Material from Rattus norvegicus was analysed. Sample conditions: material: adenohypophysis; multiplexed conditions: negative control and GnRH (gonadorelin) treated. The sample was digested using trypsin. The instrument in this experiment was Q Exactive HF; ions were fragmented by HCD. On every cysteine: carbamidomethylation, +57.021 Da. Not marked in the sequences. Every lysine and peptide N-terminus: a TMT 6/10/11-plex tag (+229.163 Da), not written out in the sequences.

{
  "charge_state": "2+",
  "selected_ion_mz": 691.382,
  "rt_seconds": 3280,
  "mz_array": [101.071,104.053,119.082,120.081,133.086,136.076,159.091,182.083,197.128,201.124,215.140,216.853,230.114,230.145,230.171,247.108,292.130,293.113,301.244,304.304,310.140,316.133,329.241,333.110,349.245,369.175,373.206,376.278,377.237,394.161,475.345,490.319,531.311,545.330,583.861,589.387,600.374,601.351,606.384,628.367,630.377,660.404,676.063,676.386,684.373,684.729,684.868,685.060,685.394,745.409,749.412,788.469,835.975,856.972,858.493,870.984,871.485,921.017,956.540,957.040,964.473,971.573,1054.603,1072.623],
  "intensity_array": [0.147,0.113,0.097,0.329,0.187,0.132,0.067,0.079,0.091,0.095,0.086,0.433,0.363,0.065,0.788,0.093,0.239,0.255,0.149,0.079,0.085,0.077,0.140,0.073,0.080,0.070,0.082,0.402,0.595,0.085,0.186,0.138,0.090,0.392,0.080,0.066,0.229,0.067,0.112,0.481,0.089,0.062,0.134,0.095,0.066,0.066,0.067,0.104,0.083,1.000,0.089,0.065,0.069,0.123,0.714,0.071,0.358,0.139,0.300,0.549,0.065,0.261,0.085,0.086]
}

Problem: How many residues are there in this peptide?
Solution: Peptide length = 10 residues.

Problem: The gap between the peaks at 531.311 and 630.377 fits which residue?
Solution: A gap of 99.066 fits valine (V), residue mass 99.068.

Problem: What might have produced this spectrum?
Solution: FPGVDLLTQY (99%)

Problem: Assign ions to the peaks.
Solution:
* 182.083 = y1
* 310.140 = y2
* 377.237 = b1
* 531.311 = b3
* 630.377 = b4
* 745.409 = b5
* 858.493 = b6
* 971.573 = b7
* 1072.623 = b8
* 292.130 = y2-H2O
* 293.113 = y2-NH3
* 394.161 = y3-NH3
* 1054.603 = b8-H2O
* 349.245 = a1
* 369.175 = internal PGVD
* 101.071 = imm Q
* 120.081 = imm F
* 136.076 = imm Y
* 230.171 = intact tag

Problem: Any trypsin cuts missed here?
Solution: Zero missed sites.

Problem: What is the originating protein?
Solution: Apolipoprotein B-100 (Apob, Q7TMA5), residues 3724 to 3733.